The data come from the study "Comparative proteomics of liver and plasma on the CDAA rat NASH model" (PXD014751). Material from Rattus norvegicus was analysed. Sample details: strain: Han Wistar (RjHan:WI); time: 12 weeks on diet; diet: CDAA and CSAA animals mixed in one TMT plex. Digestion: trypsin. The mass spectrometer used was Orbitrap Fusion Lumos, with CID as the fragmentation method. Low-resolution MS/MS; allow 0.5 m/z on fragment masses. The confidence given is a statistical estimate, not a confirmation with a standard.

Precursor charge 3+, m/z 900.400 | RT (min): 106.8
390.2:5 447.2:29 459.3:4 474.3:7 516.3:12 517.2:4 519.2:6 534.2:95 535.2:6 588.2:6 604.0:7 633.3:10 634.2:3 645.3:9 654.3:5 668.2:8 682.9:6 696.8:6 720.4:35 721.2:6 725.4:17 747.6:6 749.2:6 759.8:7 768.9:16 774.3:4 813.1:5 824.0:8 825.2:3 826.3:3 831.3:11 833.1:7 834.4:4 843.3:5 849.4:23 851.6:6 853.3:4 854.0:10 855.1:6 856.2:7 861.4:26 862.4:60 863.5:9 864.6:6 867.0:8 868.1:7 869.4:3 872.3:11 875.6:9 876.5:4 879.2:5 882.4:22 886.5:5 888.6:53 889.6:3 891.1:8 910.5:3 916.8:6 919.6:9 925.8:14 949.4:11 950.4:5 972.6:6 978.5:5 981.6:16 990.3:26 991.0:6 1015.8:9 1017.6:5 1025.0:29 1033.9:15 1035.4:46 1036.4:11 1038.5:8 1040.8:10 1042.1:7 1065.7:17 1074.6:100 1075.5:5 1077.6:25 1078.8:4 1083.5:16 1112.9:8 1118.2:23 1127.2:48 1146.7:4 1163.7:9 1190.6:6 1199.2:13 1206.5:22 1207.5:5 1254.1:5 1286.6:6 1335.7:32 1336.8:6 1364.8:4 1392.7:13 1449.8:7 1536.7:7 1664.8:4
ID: [+229.1629]-GTMDDISQEEGGSQGEESVSGSQR
P(correct): 99%
Mods: a TMT 6/10/11-plex tag on the N-terminus; Formula: C102[13C]4H172N31[15N]O48S; Share of listed intensity explained: 68%; Order taken from the database: G1-M3, Q23-R24
Annotated peaks:
mz,ion
390.2,y3 +SQR
447.2,y4 +G
534.2,y5 +S
633.3,y6 +V
720.4,y7 +S
849.4,y8 +E
978.5,y9 +E
1035.4,y10 +G
654.3,y13++ +GSQ
682.9,y14++ +G
919.6,y18++
519.2,b3 +[+229.1629]-GTM
749.2,b5 +DD
862.4,b6 +I
949.4,b7 +S
1077.6,b8 +Q
1206.5,b9 +E
1335.7,b10 +E
1392.7,b11 +G
1449.8,b12 +G
725.4,b12++
1536.7,b13 +S
768.9,b13++
1664.8,b14 +Q
861.4,b15++ +G
925.8,b16++ +E
990.3,b17++ +E
1083.5,b19++ +SV
1127.2,b20++ +S
1199.2,b22++ +GS
516.3,y5-H2O
831.3,y8-H2O
645.3,y13-H2O++
867.0,y17-H2O++
759.8,b13-H2O++
981.6,b17-H2O++
1074.6,b19-H2O++
1118.2,b20-H2O++
834.4,a6
1033.9,b18++ or y20++
535.2,y5 iso1
721.2,y7 iso1
863.5,b6 iso1
950.4,b7 iso1
1036.4,y10 iso1
1078.8,b8 iso1
1207.5,b9 iso1
1336.8,b10 iso1